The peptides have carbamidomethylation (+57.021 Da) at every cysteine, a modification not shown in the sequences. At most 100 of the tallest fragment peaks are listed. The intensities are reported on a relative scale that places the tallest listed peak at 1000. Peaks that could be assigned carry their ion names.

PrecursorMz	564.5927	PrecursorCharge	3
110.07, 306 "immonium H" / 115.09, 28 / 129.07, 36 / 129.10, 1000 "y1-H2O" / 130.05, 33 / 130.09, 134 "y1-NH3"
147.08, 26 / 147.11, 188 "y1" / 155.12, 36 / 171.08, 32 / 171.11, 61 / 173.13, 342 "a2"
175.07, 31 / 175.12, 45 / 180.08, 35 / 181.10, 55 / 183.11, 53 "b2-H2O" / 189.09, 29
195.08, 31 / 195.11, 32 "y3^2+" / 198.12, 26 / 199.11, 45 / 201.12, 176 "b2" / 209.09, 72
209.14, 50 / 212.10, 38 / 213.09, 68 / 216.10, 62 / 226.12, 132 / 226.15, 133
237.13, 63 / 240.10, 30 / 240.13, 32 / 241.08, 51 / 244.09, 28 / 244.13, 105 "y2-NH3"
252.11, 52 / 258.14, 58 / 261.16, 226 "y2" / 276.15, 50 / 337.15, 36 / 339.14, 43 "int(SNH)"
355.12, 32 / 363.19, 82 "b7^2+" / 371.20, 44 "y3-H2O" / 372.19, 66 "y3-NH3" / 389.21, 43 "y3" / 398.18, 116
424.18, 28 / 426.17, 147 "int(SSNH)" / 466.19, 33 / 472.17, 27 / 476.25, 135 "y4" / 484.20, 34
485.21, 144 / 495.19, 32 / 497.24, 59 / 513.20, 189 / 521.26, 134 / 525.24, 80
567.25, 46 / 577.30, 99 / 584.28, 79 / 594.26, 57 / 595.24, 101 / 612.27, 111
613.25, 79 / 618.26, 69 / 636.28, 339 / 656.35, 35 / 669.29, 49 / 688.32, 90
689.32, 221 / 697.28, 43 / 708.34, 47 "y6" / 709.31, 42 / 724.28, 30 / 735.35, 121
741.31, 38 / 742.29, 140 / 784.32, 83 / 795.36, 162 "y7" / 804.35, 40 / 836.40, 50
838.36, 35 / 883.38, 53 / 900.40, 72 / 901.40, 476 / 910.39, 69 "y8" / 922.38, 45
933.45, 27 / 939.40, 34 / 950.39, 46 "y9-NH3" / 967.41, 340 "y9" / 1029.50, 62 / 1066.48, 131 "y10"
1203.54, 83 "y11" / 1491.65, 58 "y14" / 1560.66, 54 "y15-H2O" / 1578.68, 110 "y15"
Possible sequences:
- ISSSNHVGN[Deamidated]SMTSQNK 0.99
Formula: C66H110N22O28S | Error: -1.1 ppm | Matched intensity: 45% | Backbone bonds with an ion: 12 of 15 | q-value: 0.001

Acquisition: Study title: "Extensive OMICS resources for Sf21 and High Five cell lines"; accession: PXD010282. The study's record names Spodoptera frugiperda and Trichoplusia ni. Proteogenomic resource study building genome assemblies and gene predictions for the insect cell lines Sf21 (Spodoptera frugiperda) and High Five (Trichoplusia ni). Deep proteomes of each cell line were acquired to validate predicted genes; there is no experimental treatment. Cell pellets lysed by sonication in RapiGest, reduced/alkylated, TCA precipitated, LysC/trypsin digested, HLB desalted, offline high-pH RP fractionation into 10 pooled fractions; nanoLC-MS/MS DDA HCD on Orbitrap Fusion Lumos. The digesting enzyme was trypsin. Fragment peaks have been charge-reduced to 1+ wherever their charge could be determined.